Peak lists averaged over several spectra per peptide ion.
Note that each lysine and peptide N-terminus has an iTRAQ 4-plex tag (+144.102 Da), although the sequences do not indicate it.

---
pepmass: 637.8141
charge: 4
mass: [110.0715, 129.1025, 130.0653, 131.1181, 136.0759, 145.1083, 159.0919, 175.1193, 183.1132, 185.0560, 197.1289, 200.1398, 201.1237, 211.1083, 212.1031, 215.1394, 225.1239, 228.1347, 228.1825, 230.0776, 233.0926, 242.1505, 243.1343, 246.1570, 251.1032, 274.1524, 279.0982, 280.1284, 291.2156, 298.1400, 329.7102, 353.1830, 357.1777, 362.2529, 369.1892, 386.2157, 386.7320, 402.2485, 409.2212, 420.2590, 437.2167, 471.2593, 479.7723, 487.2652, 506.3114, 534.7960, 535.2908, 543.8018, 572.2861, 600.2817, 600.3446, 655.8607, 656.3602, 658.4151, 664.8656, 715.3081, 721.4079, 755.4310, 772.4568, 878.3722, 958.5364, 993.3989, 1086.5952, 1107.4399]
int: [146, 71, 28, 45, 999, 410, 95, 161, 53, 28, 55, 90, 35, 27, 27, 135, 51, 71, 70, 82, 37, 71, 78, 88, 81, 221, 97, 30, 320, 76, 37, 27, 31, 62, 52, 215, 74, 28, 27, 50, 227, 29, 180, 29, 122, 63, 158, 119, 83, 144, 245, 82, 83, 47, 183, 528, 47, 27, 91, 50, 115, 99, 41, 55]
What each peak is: 175.12: y1; 386.22: y3; 658.42: y4; 329.71: y4(2+); 772.46: y5; 386.73: y5(2+); 958.54: y6; 479.77: y6(2+); 1086.60: y7; 543.80: y7(2+); 600.34: y8(2+); 664.87: y9(2+); 721.41: y10(2+); 274.15: b1; 437.22: b2; 600.28: b3; 715.31: b4; 878.37: b5; 993.40: b6; 1107.44: b7; 369.19: y3-17; 755.43: y5-17; 471.26: y6-17(2+); 535.29: y7-17(2+); 655.86: y9-18(2+); 246.16: a1; 409.22: a2; 572.29: a3; 200.14: internal NL-28; 212.10: internal PN; 215.14: internal LE-28; 225.12: internal LE-18; 228.13: internal NL; 230.08: internal DN; 242.15: internal LQ; 243.13: internal LE; 251.10: internal YD-28; 279.10: internal YD; 357.18: internal NLE; 136.08: Imm-Y; 159.09: Imm-W; 145.11: tag ion; 656.36: y9-18(2+) M+1
What it could be:
#1 EYYDYDNLELQWNKPNR [0.99]
Modifications: only the fixed ones | Chemical formula: C110[13C]6H166N28[15N]2O35 | Monoisotopic mass: 2547.2274 Da | Share of listed intensity explained: 81%

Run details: Sample source (organism): Plasmodium falciparum. MS2 fragmentation method: HCD.